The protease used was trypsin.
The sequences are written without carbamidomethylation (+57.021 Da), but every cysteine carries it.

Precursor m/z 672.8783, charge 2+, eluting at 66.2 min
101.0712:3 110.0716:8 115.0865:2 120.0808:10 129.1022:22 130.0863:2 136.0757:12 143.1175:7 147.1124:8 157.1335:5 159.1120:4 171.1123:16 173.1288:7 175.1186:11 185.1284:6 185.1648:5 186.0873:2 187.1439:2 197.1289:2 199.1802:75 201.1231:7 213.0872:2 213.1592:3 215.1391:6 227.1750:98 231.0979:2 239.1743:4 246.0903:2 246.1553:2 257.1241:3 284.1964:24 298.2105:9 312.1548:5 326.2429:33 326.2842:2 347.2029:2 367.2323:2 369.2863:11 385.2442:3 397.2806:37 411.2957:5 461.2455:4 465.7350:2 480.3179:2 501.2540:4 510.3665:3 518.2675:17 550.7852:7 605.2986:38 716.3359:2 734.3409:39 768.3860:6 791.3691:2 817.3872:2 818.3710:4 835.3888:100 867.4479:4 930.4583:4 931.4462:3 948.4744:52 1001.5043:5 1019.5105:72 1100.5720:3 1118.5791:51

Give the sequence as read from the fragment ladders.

Precursor m/z 672.8783 at 2+ works out to 1343.742 Da neutral mass.

From the C-terminus, the y series, with water plus one proton (19.018) as its origin:
y1 175.1186: +156.1008 = R
y2 246.1553: +71.0367 = A
y3 347.2029: +101.0476 = T
y4 461.2455: +114.0426 = N
y5 518.2675: +57.0220 = G
y6 605.2986: +87.0311 = S
y7 734.3409: +129.0423 = E
y8 835.3888: +101.0479 = T
y9 948.4744: +113.0856 = L/I
y10 1019.5105: +71.0361 = A
y11 1118.5791: +99.0686 = V
From the last y ion up to MH+: 226.17 = perhaps L/I + L/I

Here is the b series, read from the N-terminus and starting from a proton (1.007):
b2 227.1750: +226.1677 = perhaps L/I + L/I
b3 326.2429: +99.0679 = V
b4 397.2806: +71.0377 = A
b5 510.3665: +113.0859 = L/I

What the steps support is {226.1677}VALTESGNTAR; they leave the rest open. Any L could be I.

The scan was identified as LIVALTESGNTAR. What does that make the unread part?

LI accounts for the 226.1677 gap (calc. 226.168).
Total: 1343.741 Da calculated, 1343.742 Da from the precursor.

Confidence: 0.99
Fragment assignments:
- y1, 175.1186
- y2, 246.1553
- y3, 347.2029
- y4, 461.2455
- y5, 518.2675
- y6, 605.2986
- y7, 734.3409
- y8, 835.3888
- y9, 948.4744
- y10, 1019.5105
- y11, 1118.5791
- b2, 227.1750
- b3, 326.2429
- b4, 397.2806
- b5, 510.3665
- y7-H2O, 716.3359
- y9-H2O, 930.4583
- y9-NH3, 931.4462
- y9-H2O++, 465.7350
- y10-H2O, 1001.5043
- y10-H2O++, 501.2540
- y11-H2O, 1100.5720
- y11-H2O++, 550.7852
- a2, 199.1802
- a4, 369.2863
- VA-CO internal, 143.1175
- AL-CO internal, 157.1335
- VA internal, 171.1123
- AL internal, 185.1284
- IV-CO internal, 185.1648
- LT-CO internal, 187.1439
- LT-H2O internal, 197.1289
- TE-H2O internal, 213.0872
- IV internal, 213.1592
- LT internal, 215.1391
- TE internal, 231.0979
- IVA internal, 284.1964
- VALT internal, 385.2442